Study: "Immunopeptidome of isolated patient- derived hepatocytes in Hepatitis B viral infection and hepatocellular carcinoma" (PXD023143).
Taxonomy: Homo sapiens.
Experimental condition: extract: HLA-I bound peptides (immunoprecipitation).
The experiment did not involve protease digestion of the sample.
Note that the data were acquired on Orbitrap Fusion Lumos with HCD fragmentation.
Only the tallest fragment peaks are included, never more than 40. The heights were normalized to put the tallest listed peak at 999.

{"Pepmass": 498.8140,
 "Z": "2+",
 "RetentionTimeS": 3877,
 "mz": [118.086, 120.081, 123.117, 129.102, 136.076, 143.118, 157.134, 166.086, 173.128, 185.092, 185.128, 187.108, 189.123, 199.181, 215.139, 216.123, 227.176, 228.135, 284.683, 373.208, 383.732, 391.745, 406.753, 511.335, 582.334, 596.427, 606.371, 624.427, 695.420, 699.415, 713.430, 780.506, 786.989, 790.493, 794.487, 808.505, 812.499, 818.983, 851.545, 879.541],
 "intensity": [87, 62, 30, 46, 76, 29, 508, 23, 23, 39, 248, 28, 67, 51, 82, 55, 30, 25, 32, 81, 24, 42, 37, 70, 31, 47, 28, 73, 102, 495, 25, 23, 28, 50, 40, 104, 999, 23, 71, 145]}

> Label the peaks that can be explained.
- 118.086: y1 +V
- 189.123: y2 +A
- 373.208: y4 +PS
- 699.415: y7 +GRI
- 812.499: y8 +L
- 406.753: y8^2
- 185.128: b2 +AL
- 511.335: b5 +LGR
- 808.505: b8 +IPS
- 879.541: b9 +A
- 794.487: y8-H2O
- 790.493: b8-H2O
- 157.134: a2
- 780.506: a8
- 851.545: a9
- 185.092: int(PS)
- 199.181: int(LL-CO)
- 227.176: int(LL)

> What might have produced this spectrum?
* ALLGRIPSAV - confident

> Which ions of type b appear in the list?
b2, b5, b8 and b9.

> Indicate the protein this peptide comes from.
ATP synthase F(1) complex subunit beta, mitochondrial (ATP5F1B, P06576), residues 320 to 329.

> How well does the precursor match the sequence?
By calculation the m/z is 498.8137, which means an error of +0.7 ppm.